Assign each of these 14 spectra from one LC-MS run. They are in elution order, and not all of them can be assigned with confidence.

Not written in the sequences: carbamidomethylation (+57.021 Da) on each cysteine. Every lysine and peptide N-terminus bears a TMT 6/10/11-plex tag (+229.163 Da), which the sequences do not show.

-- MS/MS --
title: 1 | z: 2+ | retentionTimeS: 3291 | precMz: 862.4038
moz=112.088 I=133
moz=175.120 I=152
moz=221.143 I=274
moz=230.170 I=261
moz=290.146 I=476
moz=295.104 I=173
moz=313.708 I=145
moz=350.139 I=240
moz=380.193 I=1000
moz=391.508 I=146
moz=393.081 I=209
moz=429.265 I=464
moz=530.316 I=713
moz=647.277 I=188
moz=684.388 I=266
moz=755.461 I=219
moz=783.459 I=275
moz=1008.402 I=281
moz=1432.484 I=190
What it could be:
#1 QATPGVPAQQS(ph)PSM(ox)	very likely
Peak annotations: 350.139: y3 +PSM(ox), 429.265: b2 +QA, 530.316: b3 +T, 684.388: b5 +PG, 783.459: b6 +V, 755.461: a6, 230.170: cleaved tag

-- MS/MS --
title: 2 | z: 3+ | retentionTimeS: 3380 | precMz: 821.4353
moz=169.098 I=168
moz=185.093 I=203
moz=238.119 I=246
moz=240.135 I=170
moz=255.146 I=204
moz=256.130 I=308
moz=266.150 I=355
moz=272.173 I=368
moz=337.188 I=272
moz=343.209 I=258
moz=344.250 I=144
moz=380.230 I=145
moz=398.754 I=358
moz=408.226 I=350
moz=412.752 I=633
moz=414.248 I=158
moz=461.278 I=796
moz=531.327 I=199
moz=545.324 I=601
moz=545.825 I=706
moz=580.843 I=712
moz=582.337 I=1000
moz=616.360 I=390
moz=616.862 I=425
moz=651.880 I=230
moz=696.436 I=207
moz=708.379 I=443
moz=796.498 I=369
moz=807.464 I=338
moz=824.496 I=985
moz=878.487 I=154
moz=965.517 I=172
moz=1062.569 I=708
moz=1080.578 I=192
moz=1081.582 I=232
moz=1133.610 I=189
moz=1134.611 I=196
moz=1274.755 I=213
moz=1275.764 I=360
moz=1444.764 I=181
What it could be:
#1 RAPAAQPPAAAAPSAVGS(ph)PAAAPR	near certain
Peak annotations: 272.173: y2 +PR, 343.209: y3 +A, 414.248: y4 +A, 582.337: y6 +PA, 696.436: b5, 824.496: b6 +Q, 412.752: b6^2, 461.278: b7^2 +P, 545.324: b9^2 +PA, 580.843: b10^2 +A, 616.360: b11^2 +A, 651.880: b12^2 +A, 255.146: y2-NH3, 708.379: y8-H3PO4, 878.487: y10-H3PO4, 965.517: y11-H3PO4, 1062.569: y12-H3PO4, 1133.610: y13-H3PO4, 807.464: b6-NH3, 796.498: a6, 169.098: int. AP, 185.093: int. PS, 238.119: int. APS-H2O, 240.135: int. APA, 256.130: int. APS, 266.150: int. PPA, 337.188: int. PPAA, 408.226: int. PPAAA, 545.825: b9^2 isotope, 616.862: b11^2 isotope, 1134.611: y13-H3PO4 isotope

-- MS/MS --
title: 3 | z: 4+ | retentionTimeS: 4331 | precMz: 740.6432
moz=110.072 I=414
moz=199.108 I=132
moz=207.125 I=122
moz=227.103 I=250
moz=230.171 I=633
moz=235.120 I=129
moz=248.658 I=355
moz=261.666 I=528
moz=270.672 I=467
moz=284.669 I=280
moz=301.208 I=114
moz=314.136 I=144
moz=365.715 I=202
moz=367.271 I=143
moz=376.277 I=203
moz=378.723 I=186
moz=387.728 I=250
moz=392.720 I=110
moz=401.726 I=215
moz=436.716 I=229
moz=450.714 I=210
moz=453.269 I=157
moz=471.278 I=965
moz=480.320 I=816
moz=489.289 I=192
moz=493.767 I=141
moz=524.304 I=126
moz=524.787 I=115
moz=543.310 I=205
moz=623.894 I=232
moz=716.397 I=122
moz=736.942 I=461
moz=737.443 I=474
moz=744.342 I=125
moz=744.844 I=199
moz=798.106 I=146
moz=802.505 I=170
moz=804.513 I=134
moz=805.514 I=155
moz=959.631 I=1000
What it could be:
#1 ATS(ph)PPHLDGTSNPESTVPEKK	likely
#2 AT(ph)SPPHLDGTSNPESTVPEKK	long shot
Localization is not certain.
Peak annotations for the first candidate: 376.277: y1 +K, 367.271: y2^2 +K, 959.631: y4 +PE, 480.320: y4^2, 623.894: y7^2 +STV, 736.942: y9^2 +PE, 301.208: b1 +A, 450.714: b6^2, 744.342: b12^2, 471.278: b3-H3PO4, 401.726: b6-H3PO4^2, 199.108: int. PE-CO, 207.125: int. PH-CO, 227.103: int. PE, 235.120: int. PH, 314.136: int. PES, 110.072: immonium H, 230.171: cleaved tag, 737.443: y9^2 isotope, 744.844: b12^2 isotope

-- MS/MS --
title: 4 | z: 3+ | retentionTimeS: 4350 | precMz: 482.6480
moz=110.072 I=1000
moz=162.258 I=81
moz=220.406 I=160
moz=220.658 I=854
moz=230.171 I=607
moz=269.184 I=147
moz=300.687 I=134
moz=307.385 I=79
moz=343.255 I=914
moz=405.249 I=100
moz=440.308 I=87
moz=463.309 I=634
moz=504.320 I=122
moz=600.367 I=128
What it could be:
#1 IPPPLVHSK	near certain
Peak annotations: 463.309: y2 +SK, 600.367: y3 +H, 300.687: y3^2, 343.255: b1 +I, 440.308: b2 +P, 405.249: int. PPPL, 504.320: int. PPPLV, 110.072: immonium H, 230.171: cleaved tag

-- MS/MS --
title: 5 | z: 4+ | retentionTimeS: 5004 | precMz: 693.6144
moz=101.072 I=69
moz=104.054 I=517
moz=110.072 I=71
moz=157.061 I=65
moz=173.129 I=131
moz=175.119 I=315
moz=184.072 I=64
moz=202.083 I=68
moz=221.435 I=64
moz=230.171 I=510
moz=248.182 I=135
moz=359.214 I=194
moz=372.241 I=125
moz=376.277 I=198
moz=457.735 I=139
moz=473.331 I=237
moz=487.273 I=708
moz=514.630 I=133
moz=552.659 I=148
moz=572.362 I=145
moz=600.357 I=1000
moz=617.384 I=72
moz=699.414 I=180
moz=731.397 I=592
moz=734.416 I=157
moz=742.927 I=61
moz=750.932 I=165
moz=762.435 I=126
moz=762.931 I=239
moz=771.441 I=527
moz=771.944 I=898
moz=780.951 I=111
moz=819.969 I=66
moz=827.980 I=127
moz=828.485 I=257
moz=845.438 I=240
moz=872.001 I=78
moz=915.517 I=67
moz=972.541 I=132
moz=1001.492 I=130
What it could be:
#1 EQLMNSSLGSGTASLRS(ph)NPKR	long shot
#2 EQLMNSSLGSGTAS(ph)LRSNPKR	long shot
#3 EQLMNSSLGSGT(ph)ASLRSNPKR	long shot
Localization is not certain.
Peak annotations for the first candidate: 175.119: y1 +R, 372.241: y4^2 +NPK, 359.214: b1 +E, 487.273: b2 +Q, 600.357: b3 +L, 731.397: b4 +M, 845.438: b5 +N, 699.414: y11-H3PO4^2, 742.927: y12-H3PO4^2, 771.441: y13-H3PO4^2, 827.980: y14-H3PO4^2, 1001.492: b7-H2O, 572.362: a3, 184.072: int. NS-H2O, 202.083: int. NS, 101.072: immonium Q, 104.054: immonium M, 230.171: cleaved tag, 771.944: y13-H3PO4^2 isotope

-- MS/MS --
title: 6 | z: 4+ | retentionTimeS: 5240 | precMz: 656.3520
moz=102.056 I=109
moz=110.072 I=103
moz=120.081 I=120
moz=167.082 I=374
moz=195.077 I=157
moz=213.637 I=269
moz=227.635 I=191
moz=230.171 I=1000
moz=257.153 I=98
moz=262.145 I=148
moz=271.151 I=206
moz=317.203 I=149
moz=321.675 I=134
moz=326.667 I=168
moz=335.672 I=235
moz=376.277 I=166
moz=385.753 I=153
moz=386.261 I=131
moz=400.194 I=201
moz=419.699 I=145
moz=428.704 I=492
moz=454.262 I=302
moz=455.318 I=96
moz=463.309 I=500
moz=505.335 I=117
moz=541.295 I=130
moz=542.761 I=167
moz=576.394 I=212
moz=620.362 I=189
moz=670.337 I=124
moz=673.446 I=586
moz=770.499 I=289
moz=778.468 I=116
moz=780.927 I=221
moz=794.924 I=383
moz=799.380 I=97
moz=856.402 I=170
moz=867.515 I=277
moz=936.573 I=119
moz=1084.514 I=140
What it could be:
#1 SHSEEGLDFKPS(ph)PPLSK	near certain
Peak annotations: 376.277: y1 +K, 463.309: y2 +S, 576.394: y3 +L, 673.446: y4 +P, 770.499: y5 +P, 385.753: y5^2, 317.203: b1 +S, 454.262: b2 +H, 227.635: b2^2, 541.295: b3 +S, 271.151: b3^2, 670.337: b4 +E, 335.672: b4^2, 799.380: b5 +E, 400.194: b5^2, 856.402: b6 +G, 428.704: b6^2, 1084.514: b8 +LD, 542.761: b8^2, 794.924: b10^2 +FK, 936.573: y7-H3PO4, 778.468: y10-H3PO4^2, 262.145: b3-H2O^2, 326.667: b4-H2O^2, 419.699: b6-H2O^2, 455.318: int. KP, 505.335: int. FK, 620.362: int. DFK, 102.056: immonium E, 110.072: immonium H, 120.081: immonium F, 230.171: cleaved tag

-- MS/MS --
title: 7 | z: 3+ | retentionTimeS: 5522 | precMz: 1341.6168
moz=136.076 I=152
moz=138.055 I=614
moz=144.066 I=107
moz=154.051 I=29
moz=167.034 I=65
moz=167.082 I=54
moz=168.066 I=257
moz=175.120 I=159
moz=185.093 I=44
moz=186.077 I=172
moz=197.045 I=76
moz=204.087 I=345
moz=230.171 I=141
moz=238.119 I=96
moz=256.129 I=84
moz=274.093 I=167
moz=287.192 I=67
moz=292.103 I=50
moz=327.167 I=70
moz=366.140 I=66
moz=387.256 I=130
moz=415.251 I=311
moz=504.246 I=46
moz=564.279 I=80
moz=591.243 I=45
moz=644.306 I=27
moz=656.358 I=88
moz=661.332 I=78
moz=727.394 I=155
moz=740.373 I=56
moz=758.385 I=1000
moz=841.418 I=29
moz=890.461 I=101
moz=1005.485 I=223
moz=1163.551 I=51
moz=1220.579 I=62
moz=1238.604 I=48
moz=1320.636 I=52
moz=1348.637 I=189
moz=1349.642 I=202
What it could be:
#1 GQPGSAYDGTGQPSAAYLSM(ox)SQGAVANANST(ph)PPPYER	toss-up
#2 GQPGSAYDGTGQPSAAYLSM(ox)SQGAVANANS(ph)TPPPYER	long shot
#3 GQPGSAYDGTGQPSAAYLSM(ox)S(ph)QGAVANANSTPPPYER	long shot
#4 GQPGSAYDGTGQPSAAYLS(ph)M(ox)SQGAVANANSTPPPYER	long shot
Localization is not certain.
Peak annotations for the first candidate: 175.120: y1 +R, 564.279: y4 +PYE, 661.332: y5 +P, 758.385: y6 +P, 287.192: b1 +G, 415.251: b2 +Q, 656.358: b5 +PGS, 727.394: b6 +A, 890.461: b7 +Y, 1005.485: b8 +D, 1163.551: b10 +GT, 1220.579: b11 +G, 1348.637: b12 +Q, 644.306: y5-NH3, 740.373: y6-H2O, 841.418: y7-H3PO4, 387.256: a2, 1320.636: a12, 167.082: int. PS-H2O, 185.093: int. PS, 238.119: int. PSA-H2O, 256.129: int. PSA, 327.167: int. PSAA, 591.243: int. PGSAYD, 136.076: immonium Y, 230.171: cleaved tag, 1349.642: b12 isotope

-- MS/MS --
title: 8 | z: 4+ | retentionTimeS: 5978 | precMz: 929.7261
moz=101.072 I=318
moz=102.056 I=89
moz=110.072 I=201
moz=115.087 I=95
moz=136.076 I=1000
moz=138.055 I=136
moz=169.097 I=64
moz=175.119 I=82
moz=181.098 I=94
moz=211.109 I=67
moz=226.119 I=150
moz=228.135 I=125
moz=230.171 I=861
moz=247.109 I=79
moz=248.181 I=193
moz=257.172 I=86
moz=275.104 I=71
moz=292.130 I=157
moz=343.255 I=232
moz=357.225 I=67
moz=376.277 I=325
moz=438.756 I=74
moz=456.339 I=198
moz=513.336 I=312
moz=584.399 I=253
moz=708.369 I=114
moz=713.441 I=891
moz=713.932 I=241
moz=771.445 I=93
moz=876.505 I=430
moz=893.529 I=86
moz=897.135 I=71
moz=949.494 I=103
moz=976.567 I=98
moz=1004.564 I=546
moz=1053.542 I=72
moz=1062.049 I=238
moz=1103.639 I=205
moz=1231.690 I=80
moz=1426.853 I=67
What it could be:
#1 ILQEYQVQYTPQGDS(ph)DDGKGNQTVHK	toss-up
#2 ILQEYQVQYTPQGDSDDGKGNQT(ph)VHK	long shot
Localization is not certain.
Peak annotations for the first candidate: 376.277: y1 +K, 513.336: y2 +H, 257.172: y2^2, 1426.853: y9, 713.932: y9^2, 771.445: y10^2 +D, 343.255: b1 +I, 456.339: b2 +L, 584.399: b3 +Q, 713.441: b4 +E, 876.505: b5 +Y, 1004.564: b6 +Q, 1103.639: b7 +V, 1231.690: b8 +Q, 949.494: y14-H3PO4^2, 1062.049: y16-H3PO4^2, 976.567: a6, 226.119: int. PQ, 228.135: int. QV, 292.130: int. YQ, 101.072: immonium Q, 102.056: immonium E, 110.072: immonium H, 136.076: immonium Y, 230.171: cleaved tag

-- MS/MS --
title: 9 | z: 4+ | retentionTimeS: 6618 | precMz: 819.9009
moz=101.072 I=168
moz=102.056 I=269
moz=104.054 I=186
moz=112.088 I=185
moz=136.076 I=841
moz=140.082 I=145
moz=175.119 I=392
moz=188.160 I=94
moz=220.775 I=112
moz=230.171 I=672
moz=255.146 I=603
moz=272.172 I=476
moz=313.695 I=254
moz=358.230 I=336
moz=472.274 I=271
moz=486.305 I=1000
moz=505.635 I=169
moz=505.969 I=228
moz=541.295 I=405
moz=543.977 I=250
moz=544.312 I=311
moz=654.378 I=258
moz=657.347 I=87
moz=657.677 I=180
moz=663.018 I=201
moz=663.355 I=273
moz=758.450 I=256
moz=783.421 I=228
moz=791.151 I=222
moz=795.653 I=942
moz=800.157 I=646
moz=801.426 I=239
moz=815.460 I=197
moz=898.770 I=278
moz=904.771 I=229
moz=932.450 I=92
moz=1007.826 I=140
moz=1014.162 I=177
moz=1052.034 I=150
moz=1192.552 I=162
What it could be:
#1 QNS(ph)LEYMDQNDDRLKSEADTLPR	near certain
Peak annotations: 175.119: y1 +R, 272.172: y2 +P, 486.305: y4 +TL, 505.635: y11^3, 815.460: y12^2 +D, 543.977: y12^3, 663.018: y15^3 +QND, 358.230: b1 +Q, 472.274: b2 +N, 255.146: y2-NH3, 541.295: b3-H3PO4, 654.378: b4-H3PO4, 783.421: b5-H3PO4, 1192.552: b8-H3PO4, 101.072: immonium Q, 102.056: immonium E, 104.054: immonium M, 112.088: immonium R-NH3, 136.076: immonium Y, 230.171: cleaved tag, 505.969: y11^3 isotope, 544.312: y12^3 isotope, 663.355: y15^3 isotope

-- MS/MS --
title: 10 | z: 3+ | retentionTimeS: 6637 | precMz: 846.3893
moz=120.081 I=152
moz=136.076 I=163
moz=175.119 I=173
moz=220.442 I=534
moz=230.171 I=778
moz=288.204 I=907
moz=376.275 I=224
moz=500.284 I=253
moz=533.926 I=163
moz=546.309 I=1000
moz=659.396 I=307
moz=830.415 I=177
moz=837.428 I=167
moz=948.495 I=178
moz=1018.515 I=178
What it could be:
#1 SASAISSDSISTSADNFS(ph)PDLR	very likely
Peak annotations: 175.119: y1 +R, 288.204: y2 +L, 500.284: y4 +PD, 546.309: b4, 659.396: b5 +I, 948.495: b8 +SSD, 830.415: y7-H3PO4, 120.081: immonium F, 230.171: cleaved tag

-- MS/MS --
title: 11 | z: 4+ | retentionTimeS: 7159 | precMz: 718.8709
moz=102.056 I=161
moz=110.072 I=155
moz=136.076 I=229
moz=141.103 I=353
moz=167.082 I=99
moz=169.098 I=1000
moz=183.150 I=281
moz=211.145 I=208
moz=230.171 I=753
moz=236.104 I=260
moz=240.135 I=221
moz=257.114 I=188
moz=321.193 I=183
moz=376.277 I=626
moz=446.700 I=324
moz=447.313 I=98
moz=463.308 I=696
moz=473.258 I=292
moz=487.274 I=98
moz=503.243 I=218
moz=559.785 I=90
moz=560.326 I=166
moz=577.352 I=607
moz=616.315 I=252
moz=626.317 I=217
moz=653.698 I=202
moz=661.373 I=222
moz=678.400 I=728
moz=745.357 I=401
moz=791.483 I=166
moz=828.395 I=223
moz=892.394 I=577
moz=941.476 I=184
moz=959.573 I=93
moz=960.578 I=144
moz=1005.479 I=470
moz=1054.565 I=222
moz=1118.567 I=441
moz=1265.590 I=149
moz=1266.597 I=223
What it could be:
#1 EQEEM(ox)LLM(ox)SS(ph)PLIAPAITNSK	very likely
#2 EQEEM(ox)LLM(ox)S(ph)SPLIAPAITNSK	long shot
Localization is not certain.
Peak annotations for the first candidate: 376.277: y1 +K, 463.308: y2 +S, 577.352: y3 +N, 678.400: y4 +T, 791.483: y5 +I, 959.573: y7 +PA, 487.274: b2 +EQ, 616.315: b3 +E, 745.357: b4 +E, 892.394: b5 +M(ox), 1005.479: b6 +L, 1118.567: b7 +L, 1265.590: b8 +M(ox), 560.326: y3-NH3, 661.373: y4-NH3, 828.395: b5-CH4SO, 941.476: b6-CH4SO, 1054.565: b7-CH4SO, 141.103: int. AP-CO, 169.098: int. AP, 183.150: int. PL-CO, 211.145: int. PL, 240.135: int. APA, 102.056: immonium E, 230.171: cleaved tag, 1266.597: b8 isotope

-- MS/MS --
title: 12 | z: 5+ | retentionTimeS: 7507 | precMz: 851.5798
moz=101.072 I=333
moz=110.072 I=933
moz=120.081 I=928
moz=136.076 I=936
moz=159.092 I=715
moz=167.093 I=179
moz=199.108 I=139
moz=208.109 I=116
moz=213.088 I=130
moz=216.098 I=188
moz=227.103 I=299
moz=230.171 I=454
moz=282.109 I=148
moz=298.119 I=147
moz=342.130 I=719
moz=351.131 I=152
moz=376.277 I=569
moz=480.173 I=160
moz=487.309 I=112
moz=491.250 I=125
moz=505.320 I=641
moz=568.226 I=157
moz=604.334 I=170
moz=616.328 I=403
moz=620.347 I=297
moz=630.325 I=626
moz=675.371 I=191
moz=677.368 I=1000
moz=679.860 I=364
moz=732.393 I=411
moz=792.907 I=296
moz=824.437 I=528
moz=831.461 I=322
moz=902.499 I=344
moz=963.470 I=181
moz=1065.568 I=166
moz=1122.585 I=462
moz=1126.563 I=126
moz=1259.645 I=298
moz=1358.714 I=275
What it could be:
#1 CTIAGVAYGHVPEPEDYGCS(ph)PDEWQSSQFGDEK	likely
#2 CTIAGVAYGHVPEPEDY(ph)GCSPDEWQSSQFGDEK	long shot
Localization is not certain.
Peak annotations for the first candidate: 376.277: y1 +K, 505.320: y2 +E, 620.347: y3 +D, 677.368: y4 +G, 824.437: y5 +F, 1126.563: y8 +SSQ, 491.250: b2 +CT, 604.334: b3 +I, 675.371: b4 +A, 732.393: b5 +G, 831.461: b6 +V, 902.499: b7 +A, 1065.568: b8 +Y, 1122.585: b9 +G, 1259.645: b10 +H, 630.325: b10^2, 1358.714: b11 +V, 679.860: b11^2, 792.907: b13^2 +PE, 963.470: b16^2 +PED, 487.309: y2-H2O, 199.108: int. PE-CO, 213.088: int. PD, 216.098: int. QS, 227.103: int. PE, 342.130: int. PED, 568.226: int. PEPED, 101.072: immonium Q, 110.072: immonium H, 120.081: immonium F, 136.076: immonium Y, 159.092: immonium W, 230.171: cleaved tag

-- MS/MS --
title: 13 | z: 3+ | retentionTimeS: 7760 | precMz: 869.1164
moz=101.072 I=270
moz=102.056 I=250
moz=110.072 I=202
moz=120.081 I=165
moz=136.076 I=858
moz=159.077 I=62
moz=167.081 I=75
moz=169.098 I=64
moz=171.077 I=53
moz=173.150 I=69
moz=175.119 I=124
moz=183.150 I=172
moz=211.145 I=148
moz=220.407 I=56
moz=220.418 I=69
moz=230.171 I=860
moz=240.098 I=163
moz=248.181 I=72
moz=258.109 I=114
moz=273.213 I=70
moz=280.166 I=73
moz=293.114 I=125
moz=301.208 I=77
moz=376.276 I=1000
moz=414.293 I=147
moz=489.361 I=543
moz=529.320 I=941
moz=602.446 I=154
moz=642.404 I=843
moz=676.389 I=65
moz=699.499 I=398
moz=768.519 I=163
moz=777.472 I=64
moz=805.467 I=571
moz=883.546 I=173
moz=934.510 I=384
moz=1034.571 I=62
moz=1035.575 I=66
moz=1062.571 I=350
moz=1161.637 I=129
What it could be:
#1 AIDIYEQVGTSAM(ox)DS(ph)PLLK	near certain
Peak annotations: 376.276: y1 +K, 489.361: y2 +L, 602.446: y3 +L, 699.499: y4 +P, 301.208: b1 +A, 414.293: b2 +I, 529.320: b3 +D, 642.404: b4 +I, 805.467: b5 +Y, 934.510: b6 +E, 1062.571: b7 +Q, 1161.637: b8 +V, 768.519: y5-H3PO4, 883.546: y6-H3PO4, 273.213: a1, 777.472: a5, 1034.571: a7, 159.077: int. GT, 183.150: int. PL-CO, 211.145: int. PL, 240.098: int. EQ-H2O, 258.109: int. EQ, 293.114: int. YE, 101.072: immonium Q, 102.056: immonium E, 136.076: immonium Y, 230.171: cleaved tag, 1035.575: a7 isotope

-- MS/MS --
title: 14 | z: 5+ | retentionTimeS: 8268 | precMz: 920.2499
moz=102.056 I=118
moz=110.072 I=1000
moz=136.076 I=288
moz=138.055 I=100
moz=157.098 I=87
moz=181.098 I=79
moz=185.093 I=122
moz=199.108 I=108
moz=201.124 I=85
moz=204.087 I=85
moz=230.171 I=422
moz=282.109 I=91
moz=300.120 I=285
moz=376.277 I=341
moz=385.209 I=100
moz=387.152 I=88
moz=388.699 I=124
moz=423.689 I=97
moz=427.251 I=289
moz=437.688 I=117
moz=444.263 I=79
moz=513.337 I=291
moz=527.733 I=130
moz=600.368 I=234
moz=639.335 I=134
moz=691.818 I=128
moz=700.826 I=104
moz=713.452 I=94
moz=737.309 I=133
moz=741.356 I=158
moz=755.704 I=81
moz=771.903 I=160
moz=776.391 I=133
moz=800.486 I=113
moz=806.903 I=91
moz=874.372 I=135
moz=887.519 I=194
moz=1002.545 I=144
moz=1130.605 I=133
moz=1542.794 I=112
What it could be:
#1 QS(ph)PDHPTLGASVLHITENGPTEVDYSPSDIQDSSLSHK	very likely
Peak annotations: 376.277: y1 +K, 513.337: y2 +H, 600.368: y3 +S, 713.452: y4 +L, 800.486: y5 +S, 887.519: y6 +S, 444.263: y6^2, 1002.545: y7 +D, 1130.605: y8 +Q, 1542.794: y12, 771.903: y12^2, 737.309: b4, 874.372: b5 +H, 437.688: b5^2, 700.826: b11^2, 806.903: b13^2 +VL, 427.251: b2-H3PO4, 639.335: b4-H3PO4, 776.391: b5-H3PO4, 388.699: b5-H3PO4^2, 527.733: b7-H2O^2, 691.818: b11-H2O^2, 741.356: b12-H2O^2, 157.098: int. SP-CO, 181.098: int. PT-H2O, 185.093: int. SP, 199.108: int. PT, 201.124: int. SL, 282.109: int. PSD-H2O, 300.120: int. PSD, 387.152: int. SPSD, 102.056: immonium E, 110.072: immonium H, 136.076: immonium Y, 230.171: cleaved tag

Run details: The sample analysed here came from Mus musculus. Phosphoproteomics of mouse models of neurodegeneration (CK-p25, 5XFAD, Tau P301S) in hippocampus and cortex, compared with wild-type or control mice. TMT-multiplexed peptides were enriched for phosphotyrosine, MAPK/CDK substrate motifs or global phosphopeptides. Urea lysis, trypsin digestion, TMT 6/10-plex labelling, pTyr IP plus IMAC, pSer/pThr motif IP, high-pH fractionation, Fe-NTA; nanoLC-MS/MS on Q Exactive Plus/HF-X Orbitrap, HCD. Sample details: method: TMT labelled, phosphopeptide enrichment, LC-MS/MS. Digestion protease: trypsin. Fragment ions were generated by HCD.